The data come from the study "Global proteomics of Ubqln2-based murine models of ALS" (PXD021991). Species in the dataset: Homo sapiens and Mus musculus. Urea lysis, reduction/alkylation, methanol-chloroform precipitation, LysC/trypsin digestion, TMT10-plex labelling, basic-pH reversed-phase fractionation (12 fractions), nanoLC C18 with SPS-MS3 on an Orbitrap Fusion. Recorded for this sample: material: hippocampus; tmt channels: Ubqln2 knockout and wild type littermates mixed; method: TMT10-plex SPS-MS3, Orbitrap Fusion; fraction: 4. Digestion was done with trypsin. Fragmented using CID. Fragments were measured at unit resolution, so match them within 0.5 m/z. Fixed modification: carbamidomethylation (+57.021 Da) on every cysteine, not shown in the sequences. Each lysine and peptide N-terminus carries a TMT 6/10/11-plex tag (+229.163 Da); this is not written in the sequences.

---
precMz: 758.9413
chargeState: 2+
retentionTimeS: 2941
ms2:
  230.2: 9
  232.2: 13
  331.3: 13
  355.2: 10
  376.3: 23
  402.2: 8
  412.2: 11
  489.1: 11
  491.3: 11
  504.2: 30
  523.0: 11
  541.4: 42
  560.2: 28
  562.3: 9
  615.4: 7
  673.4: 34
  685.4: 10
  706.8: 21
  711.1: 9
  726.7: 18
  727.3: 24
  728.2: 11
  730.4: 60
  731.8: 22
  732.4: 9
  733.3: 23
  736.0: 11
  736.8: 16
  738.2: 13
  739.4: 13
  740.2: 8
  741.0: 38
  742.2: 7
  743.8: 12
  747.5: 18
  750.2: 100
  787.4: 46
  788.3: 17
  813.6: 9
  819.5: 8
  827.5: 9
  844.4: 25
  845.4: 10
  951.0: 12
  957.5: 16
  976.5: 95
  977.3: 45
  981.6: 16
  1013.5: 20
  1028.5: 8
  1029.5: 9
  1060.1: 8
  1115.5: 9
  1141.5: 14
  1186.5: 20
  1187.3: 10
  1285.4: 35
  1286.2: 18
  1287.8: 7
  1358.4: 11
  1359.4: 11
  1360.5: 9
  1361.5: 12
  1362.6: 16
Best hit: TSAALNPEQK (99%)
Modified residues: only the fixed ones
Elemental formula: C60[13C]8H115N15[15N]2O21
Calculated mass: 1515.8663 Da
Intensity explained: 42%
Backbone bonds with an ion: 7 of 9
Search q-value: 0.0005
Species: Mus musculus
Precursor neutral mass: 1515.868 Da
Assigned peaks:
mz,ion
331.3,b1
376.3,y1
489.1,b3
504.2,y2
541.4,y8-H2O++
560.2,b4
615.4,y3-H2O
673.4,b5
730.4,y4
750.2,prec-H2O++
787.4,b6
788.3,b6 M+1
844.4,y5
845.4,y5 M+1
957.5,y6
1013.5,b8
1028.5,y7
1141.5,b9
1186.5,y9